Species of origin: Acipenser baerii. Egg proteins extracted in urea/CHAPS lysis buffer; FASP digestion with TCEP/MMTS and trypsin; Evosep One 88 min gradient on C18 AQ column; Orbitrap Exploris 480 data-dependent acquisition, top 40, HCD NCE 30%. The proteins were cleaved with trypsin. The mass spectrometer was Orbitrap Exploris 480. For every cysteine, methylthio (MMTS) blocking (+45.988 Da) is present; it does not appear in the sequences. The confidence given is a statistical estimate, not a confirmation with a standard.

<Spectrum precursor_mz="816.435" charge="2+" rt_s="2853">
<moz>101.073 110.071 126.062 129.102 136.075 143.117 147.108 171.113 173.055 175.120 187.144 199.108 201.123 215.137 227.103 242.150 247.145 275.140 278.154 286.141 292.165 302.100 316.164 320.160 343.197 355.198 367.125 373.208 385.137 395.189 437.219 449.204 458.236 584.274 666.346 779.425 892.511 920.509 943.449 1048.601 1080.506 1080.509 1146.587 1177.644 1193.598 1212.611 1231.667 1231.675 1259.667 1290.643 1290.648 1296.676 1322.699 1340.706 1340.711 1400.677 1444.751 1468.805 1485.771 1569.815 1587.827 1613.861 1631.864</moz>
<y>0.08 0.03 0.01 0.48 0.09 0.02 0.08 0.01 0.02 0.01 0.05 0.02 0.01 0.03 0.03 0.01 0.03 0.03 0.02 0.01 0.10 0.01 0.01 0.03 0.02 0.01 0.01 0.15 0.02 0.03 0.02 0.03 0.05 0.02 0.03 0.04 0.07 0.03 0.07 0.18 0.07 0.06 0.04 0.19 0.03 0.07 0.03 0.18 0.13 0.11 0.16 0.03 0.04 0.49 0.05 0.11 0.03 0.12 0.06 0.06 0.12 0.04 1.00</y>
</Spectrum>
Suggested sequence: not identified